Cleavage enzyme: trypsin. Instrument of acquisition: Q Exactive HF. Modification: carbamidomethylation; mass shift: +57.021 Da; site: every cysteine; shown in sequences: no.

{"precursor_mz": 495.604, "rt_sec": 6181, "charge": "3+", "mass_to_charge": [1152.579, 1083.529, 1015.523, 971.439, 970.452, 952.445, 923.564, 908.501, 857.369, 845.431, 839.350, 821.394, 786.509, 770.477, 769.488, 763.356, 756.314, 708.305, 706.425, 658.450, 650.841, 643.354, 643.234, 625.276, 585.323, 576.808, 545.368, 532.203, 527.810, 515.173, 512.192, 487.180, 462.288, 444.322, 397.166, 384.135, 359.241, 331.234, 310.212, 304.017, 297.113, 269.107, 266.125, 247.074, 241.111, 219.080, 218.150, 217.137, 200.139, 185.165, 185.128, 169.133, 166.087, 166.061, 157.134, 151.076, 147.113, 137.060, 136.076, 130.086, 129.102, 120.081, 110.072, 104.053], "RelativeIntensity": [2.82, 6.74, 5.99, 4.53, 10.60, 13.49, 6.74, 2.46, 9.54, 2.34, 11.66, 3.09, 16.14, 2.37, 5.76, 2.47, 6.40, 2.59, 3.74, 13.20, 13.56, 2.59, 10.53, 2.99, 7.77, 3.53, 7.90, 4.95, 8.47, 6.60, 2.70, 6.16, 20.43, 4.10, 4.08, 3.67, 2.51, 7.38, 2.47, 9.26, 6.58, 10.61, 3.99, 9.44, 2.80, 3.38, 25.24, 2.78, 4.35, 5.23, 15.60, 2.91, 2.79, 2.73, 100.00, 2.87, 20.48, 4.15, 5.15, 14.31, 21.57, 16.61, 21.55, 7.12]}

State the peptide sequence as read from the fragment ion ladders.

Precursor record: m/z 495.604 | charge 3+ | neutral mass 1483.790 Da.

Start at 19.018 (water plus a proton) and follow the y series from the C-terminus:
y1 147.113: +128.095 = K
y2 218.150: +71.037 = A
y3 331.234: +113.084 = L/I
y4 444.322: +113.088 = L/I
y5 545.368: +101.046 = T
y6 658.450: +113.082 = L/I
y7 786.509: +128.059 = Q
y8 923.564: +137.055 = H
From the last y ion to the whole peptide (MH+): 561.23 = unidentified residues

The steps fix <561.23>HQLTLLAK, where a mass stands for residues that they leave open. Leu and Ile weigh the same, so both are written L.

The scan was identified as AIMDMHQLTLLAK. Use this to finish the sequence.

Gap 561.23 -> AIMDM (561.229)
The peptide's calculated mass is 1483.789 Da.

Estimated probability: 99%
Peak assignments: 104.05 -> Imm-M; 110.07 -> Imm-H; 129.10 -> y1-18; 130.09 -> y1-17; 147.11 -> y1; 157.13 -> a2; 185.13 -> b2; 200.14 -> y2-18; 218.15 -> y2; 219.08 -> int(MD-28); 241.11 -> int(MH-28); 247.07 -> int(MD); 266.13 -> int(HQ); 269.11 -> int(MH); 331.23 -> y3; 384.14 -> int(DMH); 397.17 -> int(MHQ); 444.32 -> y4; 462.29 -> y8(2+); 512.19 -> int(DMHQ); 515.17 -> int(MDMH); 527.81 -> y9(2+); 545.37 -> y5; 576.81 -> y10-17(2+); 585.32 -> y10(2+); 650.84 -> y11(2+); 658.45 -> y6; 769.49 -> y7-17; 786.51 -> y7; 923.56 -> y8